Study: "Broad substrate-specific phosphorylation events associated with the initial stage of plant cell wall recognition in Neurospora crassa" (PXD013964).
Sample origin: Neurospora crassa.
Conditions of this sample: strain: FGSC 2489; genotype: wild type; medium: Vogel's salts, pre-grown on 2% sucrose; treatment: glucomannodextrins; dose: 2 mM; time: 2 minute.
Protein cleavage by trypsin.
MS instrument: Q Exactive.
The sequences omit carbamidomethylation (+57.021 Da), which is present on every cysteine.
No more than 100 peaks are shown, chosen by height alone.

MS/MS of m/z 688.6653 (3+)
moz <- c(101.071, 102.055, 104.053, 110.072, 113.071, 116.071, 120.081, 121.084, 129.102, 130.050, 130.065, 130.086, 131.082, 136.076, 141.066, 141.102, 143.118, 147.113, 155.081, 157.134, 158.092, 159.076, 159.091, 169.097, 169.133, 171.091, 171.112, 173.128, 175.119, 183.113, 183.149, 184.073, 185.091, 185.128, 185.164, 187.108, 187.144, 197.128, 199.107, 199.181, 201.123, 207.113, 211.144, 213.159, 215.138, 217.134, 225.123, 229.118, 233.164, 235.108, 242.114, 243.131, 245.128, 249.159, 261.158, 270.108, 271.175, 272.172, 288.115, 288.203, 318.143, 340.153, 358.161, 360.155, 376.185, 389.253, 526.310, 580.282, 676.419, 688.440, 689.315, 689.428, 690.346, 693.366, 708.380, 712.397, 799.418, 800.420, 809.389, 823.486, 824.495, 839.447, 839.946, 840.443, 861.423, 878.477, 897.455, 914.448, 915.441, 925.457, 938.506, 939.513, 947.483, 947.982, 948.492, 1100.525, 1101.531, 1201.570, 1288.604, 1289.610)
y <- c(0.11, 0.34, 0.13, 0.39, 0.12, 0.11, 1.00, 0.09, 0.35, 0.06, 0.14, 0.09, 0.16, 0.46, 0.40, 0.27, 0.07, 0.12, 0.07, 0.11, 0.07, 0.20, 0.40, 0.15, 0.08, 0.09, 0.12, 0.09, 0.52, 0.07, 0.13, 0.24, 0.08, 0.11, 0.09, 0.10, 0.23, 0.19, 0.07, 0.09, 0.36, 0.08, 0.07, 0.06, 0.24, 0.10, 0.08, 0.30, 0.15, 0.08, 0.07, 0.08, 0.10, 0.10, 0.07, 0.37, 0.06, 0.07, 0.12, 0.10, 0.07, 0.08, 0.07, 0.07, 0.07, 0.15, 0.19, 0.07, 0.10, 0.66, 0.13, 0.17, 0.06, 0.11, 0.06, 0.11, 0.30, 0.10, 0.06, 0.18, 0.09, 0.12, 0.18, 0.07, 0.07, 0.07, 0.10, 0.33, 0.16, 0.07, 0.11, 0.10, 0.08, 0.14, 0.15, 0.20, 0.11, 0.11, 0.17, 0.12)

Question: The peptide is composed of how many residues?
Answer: Length: 17 residues.

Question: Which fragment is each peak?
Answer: [(175.119, "y1"), (288.203, "y2"), (389.253, "y3"), (526.310, "y4"), (712.397, "y5"), (799.418, "y6"), (914.448, "y7"), (1100.525, "y8"), (1201.570, "y9"), (1288.604, "y10"), (159.076, "b2"), (288.115, "b3"), (158.092, "y1-NH3"), (271.175, "y2-NH3"), (141.066, "b2-H2O"), (270.108, "b3-H2O"), (131.082, "a2"), (358.161, "int. EID"), (376.185, "int. DLF"), (102.055, "immonium E"), (110.072, "immonium H"), (120.081, "immonium F"), (159.091, "immonium W"), (121.084, "immonium F isotope"), (800.420, "y6 isotope"), (1101.531, "y8 isotope"), (1289.610, "y10 isotope")]

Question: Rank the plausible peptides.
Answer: GTEIDLFSTWDSWHTIR
How sure: 0.99
Lower-ranked matches: none close

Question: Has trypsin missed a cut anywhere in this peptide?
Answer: Zero missed sites.